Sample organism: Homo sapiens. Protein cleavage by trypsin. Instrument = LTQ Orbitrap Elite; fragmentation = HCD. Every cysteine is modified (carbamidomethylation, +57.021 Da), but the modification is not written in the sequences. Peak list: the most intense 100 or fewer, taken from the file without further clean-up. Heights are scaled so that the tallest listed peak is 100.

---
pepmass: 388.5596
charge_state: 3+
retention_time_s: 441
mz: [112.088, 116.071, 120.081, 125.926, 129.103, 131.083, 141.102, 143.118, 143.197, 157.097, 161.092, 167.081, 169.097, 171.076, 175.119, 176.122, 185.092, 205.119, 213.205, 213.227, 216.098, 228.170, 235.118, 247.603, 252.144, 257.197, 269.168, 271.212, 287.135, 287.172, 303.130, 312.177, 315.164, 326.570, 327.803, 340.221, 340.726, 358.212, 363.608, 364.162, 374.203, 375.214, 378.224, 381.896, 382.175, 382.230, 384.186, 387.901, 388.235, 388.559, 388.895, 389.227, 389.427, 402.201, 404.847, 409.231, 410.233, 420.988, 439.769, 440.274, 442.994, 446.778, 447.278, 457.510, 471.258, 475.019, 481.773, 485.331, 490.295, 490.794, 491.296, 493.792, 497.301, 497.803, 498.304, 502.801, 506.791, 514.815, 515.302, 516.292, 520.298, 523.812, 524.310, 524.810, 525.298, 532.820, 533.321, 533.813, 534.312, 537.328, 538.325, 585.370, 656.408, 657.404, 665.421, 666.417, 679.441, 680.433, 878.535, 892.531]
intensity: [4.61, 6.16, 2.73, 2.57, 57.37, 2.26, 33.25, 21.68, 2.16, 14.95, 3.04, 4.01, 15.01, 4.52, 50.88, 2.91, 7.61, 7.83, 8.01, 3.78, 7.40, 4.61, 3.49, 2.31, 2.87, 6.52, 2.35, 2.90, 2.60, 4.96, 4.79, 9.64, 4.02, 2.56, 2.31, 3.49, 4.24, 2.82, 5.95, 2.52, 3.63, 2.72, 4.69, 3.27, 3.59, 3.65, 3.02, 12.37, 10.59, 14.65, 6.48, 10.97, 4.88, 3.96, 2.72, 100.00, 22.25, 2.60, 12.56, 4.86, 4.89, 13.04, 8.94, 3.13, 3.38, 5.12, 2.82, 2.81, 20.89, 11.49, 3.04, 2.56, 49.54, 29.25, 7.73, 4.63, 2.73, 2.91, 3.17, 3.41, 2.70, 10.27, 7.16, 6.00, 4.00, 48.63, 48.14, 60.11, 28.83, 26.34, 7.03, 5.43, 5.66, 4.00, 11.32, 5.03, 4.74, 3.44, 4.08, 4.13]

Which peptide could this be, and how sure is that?
  KKSPGEKPHR, probability 98%

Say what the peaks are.
y1+ 175.12
y2+ 312.18
y3+ 409.23
y3++ 205.12
y4+ 537.33
y4++ 269.17
b2+ 257.20
b2++ 129.10
b7++ 378.22
y4-NH3+ 520.30
prec+++ 388.56
int(GEK) 315.16
R-NH3 immonium 112.09
y1+ M+1 176.12
prec+++ M+1 388.90
y3+ M+1 410.23